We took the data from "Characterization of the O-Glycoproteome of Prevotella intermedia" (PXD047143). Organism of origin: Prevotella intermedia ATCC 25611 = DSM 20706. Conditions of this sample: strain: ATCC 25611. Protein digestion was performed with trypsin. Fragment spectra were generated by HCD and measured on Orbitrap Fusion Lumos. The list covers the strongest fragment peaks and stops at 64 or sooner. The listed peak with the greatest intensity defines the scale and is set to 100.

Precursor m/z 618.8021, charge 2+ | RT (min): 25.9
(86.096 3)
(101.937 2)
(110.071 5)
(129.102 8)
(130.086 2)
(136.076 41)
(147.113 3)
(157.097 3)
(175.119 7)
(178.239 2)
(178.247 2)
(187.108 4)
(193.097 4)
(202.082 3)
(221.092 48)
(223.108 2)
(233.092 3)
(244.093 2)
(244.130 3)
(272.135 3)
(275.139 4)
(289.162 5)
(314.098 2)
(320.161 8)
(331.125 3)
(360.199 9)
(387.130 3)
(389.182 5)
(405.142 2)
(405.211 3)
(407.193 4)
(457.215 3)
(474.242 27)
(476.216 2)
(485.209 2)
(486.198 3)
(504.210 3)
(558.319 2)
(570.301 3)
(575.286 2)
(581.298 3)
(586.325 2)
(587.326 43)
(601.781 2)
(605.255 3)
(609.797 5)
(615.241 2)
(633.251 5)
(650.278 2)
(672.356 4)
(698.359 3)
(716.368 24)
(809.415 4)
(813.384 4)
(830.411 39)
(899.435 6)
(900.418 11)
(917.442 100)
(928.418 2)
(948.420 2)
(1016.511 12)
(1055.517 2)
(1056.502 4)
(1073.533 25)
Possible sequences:
* YGVSNELNANR (prob. 99%)
Theoretical neutral mass: 1235.5895 Da
Intensity explained: 88%
Cleavages seen: 10 of 10
Measured neutral mass: 1235.590 Da
Residues whose order the peaks leave open: none
Fragment ions:
86.096 imm(L/I)
129.102 int GV-CO
136.076 imm(Y)
157.097 int GV
175.119 y1
187.108 int VS
193.097 a2
202.082 int SN
221.092 b2
244.093 int NE
244.130 int GVS
272.135 y2-NH3
289.162 y2
320.161 b3
331.125 int SNE
360.199 y3
389.182 b4-H2O
407.193 b4
457.215 y4-NH3
474.242 y4
504.210 b5-NH3
570.301 y5-NH3
587.326 y5
609.797 precursor-H2O++
633.251 b6-NH3
650.278 b6
698.359 y6-H2O
716.368 y6
813.384 y7-NH3
830.411 y7
899.435 y8-H2O
900.418 y8-NH3
917.442 y8
1016.511 y9
1055.517 y10-H2O
1056.502 y10-NH3
1073.533 y10